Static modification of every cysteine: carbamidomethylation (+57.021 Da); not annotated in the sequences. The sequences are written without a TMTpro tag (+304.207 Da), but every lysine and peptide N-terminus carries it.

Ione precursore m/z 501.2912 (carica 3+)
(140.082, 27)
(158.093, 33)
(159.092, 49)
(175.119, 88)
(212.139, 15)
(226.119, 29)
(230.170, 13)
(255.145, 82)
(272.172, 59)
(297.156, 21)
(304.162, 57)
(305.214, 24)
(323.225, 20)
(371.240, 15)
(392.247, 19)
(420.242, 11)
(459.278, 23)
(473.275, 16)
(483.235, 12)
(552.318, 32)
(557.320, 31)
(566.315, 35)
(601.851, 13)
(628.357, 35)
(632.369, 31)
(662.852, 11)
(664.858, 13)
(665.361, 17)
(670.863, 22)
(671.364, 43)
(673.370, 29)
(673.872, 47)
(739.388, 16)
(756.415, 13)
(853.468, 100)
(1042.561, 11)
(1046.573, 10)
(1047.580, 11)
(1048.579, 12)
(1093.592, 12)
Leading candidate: STRPQAWVPR (prob. 0.99)
Modified residues: only the fixed ones
Precursor mass error: +2.1 ppm
Explained intensity: 62%
Bonds covered: 8 of 9
Source protein: PHD finger protein 14 (Phf14, Q9D4H9)
Protein's organism: Mus musculus
Precursor neutral mass: 1500.852 Da
Order taken from the database: T2-R3
Fragment ions: 158.093 y1-NH3, 159.092 imm(W), 175.119 y1, 226.119 int(PQ), 255.145 y2-NH3, 272.172 y2, 297.156 int(PQA), 305.214 tag ion, 371.240 y3, 392.247 b1, 473.275 b6(2+), 483.235 int(PQAW), 557.320 y4, 566.315 b7(2+), 628.357 y5, 632.369 b3-NH3, 739.388 y6-NH3, 756.415 y6, 853.468 y7, 1093.592 y9-NH3

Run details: Organism(s): Mus musculus. Conditions of this sample: run type: fraction series; material: leukemia cells from xenograft; health: CRLF2-rearranged Ph-like B-cell acute lymphoblastic leukemia; treatment: ruxolitinib in vivo; extract: TiO2 phosphopeptide enrichment; mixed channels: ruxolitinib 0, 3, 7, 28, 56 days in two xenograft models; fraction: 19. Protease used: trypsin. For these measurements the instrument was Q Exactive HF and fragmentation was done by HCD.